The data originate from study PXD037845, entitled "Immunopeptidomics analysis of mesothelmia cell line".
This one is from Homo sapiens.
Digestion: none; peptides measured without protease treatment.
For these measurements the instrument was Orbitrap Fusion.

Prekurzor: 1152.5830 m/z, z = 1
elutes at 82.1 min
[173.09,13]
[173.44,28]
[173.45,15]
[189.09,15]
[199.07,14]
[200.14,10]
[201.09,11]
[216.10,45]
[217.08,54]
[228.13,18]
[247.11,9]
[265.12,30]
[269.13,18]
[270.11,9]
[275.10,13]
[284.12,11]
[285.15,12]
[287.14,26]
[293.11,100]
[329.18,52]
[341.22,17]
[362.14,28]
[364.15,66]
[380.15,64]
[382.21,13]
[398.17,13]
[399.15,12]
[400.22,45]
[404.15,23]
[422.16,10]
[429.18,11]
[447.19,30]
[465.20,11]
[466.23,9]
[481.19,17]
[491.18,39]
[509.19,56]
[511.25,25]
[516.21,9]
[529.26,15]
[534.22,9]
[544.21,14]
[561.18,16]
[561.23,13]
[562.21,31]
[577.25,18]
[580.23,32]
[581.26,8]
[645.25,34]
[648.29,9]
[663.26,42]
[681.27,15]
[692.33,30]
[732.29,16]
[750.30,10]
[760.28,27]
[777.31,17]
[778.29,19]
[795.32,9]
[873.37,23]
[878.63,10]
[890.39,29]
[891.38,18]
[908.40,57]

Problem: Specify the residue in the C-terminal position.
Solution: L/I, that is, leucine or isoleucine.

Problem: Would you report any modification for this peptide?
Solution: No, none.

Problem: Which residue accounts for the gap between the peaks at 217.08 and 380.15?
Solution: Gap 163.07: tyrosine (Y), residue mass 163.06.

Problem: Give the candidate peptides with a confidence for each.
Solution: {"SEYEATNLLI": "99%"}

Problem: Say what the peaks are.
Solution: 189.09 = a2, 217.08 = b2, 269.13 = internal ATN-H2O, 287.14 = internal ATN, 329.18 = internal TNL, 341.22 = internal NLL, 364.15 = internal YEA, 380.15 = b3, 400.22 = internal ATNL, 404.15 = internal EYE-H2O, 422.16 = internal EYE, 465.20 = internal YEAT, 481.19 = a4, 509.19 = b4, 562.21 = b5-H2O, 580.23 = b5, 663.26 = b6-H2O, 681.27 = b6, 777.31 = b7-H2O, 778.29 = b7-NH3, 795.32 = b7, 890.39 = b8-H2O, 891.38 = b8-NH3, 908.40 = b8